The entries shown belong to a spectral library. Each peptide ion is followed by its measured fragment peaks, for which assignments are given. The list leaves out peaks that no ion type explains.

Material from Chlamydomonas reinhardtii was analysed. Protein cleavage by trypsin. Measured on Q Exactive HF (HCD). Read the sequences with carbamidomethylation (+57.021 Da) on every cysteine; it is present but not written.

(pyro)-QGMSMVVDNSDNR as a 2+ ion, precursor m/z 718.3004
(918.429,47) (y8)
(819.357,100) (y7)
(720.296,68) (y6)
(605.266,38) (y5)
(518.175,17) (b5)
(500.163,39) (b5-H2O)
(387.133,69) (b4)
(369.123,75) (b4-H2O)
(359.141,14) (a4)
(300.100,25) (b3)
(289.162,63) (y2)
(175.119,85) (y1)
(104.054,26) (imm M)
(101.071,17) (imm Q)
Est. probability: 99%

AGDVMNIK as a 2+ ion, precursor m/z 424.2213
(776.397,54) (y7)
(719.376,35) (y6)
(604.348,44) (y5)
(505.280,89) (y4)
(488.253,7) (y4-NH3)
(460.185,19) (int. DVMN)
(458.243,4) (int. VMNI)
(403.165,4) (int. GDVM)
(374.240,46) (y3)
(359.174,12) (int. MNI)
(357.213,26) (y3-NH3)
(346.144,8) (int. DVM)
(345.159,27) (int. VMN)
(343.161,4) (b4)
(315.167,14) (a4)
(272.124,21) (int. GDV)
(260.197,39) (y2)
(246.090,62) (int. MN)
(244.093,71) (b3)
(242.186,4) (y2-H2O)
(231.116,8) (int. VM)
(228.134,9) (int. NI)
(218.096,6) (int. MN-CO)
(215.102,23) (int. DV)
(203.121,6) (int. VM-CO)
(200.139,22) (int. NI-CO)
(187.108,50) (int. DV-CO)
(173.055,11) (int. GD)
(147.113,37) (y1)
(145.060,3) (int. GD-CO)
(130.086,16) (y1-NH3)
(129.102,23) (y1-H2O)
(129.066,100) (b2)
(104.053,12) (imm M)
(101.071,62) (a2)
Est. probability: 99%

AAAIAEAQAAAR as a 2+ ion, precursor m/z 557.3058
(971.533,12) (y10)
(900.491,16) (y9)
(883.463,18) (y9-NH3)
(787.406,100) (y8)
(716.370,41) (y7)
(587.326,35) (y6)
(516.290,13) (y5)
(388.231,11) (y4)
(327.203,8) (b4)
(299.208,18) (a4)
(256.166,8) (int. AAI)
(246.157,10) (y2)
(214.119,82) (b3)
(175.119,49) (y1)
(158.092,6) (y1-NH3)
(143.082,59) (b2)
(115.087,28) (a2)
(112.087,7) (imm R-NH3)
Est. probability: 99%

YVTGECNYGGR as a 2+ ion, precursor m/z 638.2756
(1112.483,4) (y10)
(1013.410,62) (y9)
(996.390,3) (y9-NH3)
(969.385,3) (b8-H2O)
(912.361,24) (y8)
(855.343,8) (y7)
(726.297,21) (y6)
(566.267,9) (y5)
(452.223,9) (y4)
(289.162,15) (y3)
(288.118,6) (int. TGE)
(263.139,22) (b2)
(235.144,98) (a2)
(232.140,4) (y2)
(201.124,7) (int. VT)
(175.119,11) (y1)
(173.129,6) (int. VT-CO)
(159.076,10) (int. TG)
(158.092,3) (y1-NH3)
(136.076,100) (imm Y)
(102.055,3) (imm E)
Est. probability: 99%

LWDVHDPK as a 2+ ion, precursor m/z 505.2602
(896.425,6) (y7)
(766.352,13) (b6)
(710.346,19) (y6)
(651.329,3) (b5)
(595.323,6) (y5)
(496.250,5) (y4)
(467.189,37) (int. DVHD)
(415.198,19) (b3)
(359.192,4) (y3)
(352.161,24) (int. DVH)
(302.113,5) (int. WD)
(300.170,10) (b2)
(272.176,20) (a2)
(253.093,38) (int. HD)
(244.166,100) (y2)
(237.134,4) (int. VH)
(226.155,17) (y2-H2O)
(159.092,12) (imm W)
(147.113,25) (y1)
(130.086,10) (y1-NH3)
(129.102,24) (y1-H2O)
(110.072,30) (imm H)
(101.108,4) (imm K)
Est. probability: 99%

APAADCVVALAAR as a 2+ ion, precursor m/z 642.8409
(1045.538,40) (y10)
(974.512,31) (y9)
(859.484,24) (y8)
(607.323,20) (y12 2+)
(600.381,40) (y6)
(501.316,40) (y5)
(430.276,16) (y4)
(355.161,18) (int. PAAD)
(240.135,51) (b3)
(175.119,88) (y1)
(169.097,100) (b2)
(141.102,64) (a2)
Est. probability: 99%